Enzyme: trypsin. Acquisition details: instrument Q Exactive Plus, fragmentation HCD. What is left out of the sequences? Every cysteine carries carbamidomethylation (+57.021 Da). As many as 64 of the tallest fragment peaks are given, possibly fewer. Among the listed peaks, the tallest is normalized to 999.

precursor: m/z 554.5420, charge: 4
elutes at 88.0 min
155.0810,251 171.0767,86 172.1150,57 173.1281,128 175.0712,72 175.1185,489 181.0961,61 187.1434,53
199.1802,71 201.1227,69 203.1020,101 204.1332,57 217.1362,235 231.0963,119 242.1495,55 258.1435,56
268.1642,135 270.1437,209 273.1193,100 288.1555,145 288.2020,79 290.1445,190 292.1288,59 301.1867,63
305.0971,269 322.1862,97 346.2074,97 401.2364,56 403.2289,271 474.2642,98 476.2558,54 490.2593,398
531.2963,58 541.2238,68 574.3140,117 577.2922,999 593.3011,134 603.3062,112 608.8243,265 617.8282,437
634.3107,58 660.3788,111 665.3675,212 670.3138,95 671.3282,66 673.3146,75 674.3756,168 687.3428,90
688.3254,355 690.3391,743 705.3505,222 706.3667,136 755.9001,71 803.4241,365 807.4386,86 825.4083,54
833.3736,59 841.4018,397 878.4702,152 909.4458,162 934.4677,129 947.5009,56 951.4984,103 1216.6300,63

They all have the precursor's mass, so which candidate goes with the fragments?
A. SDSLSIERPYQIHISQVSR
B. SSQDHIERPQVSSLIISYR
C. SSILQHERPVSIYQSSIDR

Best fit: C
Matching b and y ions: 2 for A, 2 for B and 15 for C.

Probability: 99%
Identified fragments:
mz,ion
577.29,y(5)
175.12,y(1)
617.83,b(11)(2+)
490.26,y(4)
688.33,y(6)-17
403.23,y(3)
608.82,b(11)-18(2+)
705.35,y(6)
665.37,b(12)-18(2+)
270.14,b(3)-18
290.14,y(2)
674.38,b(12)(2+)
288.16,b(3)
934.47,b(8)-17
173.13,int. SI-28
574.31,b(10)(2+)
951.50,b(8)
273.12,y(2)-17
687.34,y(6)-18
175.07,b(2)
755.90,b(13)(2+)
201.12,int. SI
1216.63,b(11)-18
292.13,int. YQ
401.24,b(4)
242.15,int. LQ
476.26,b(8)(2+)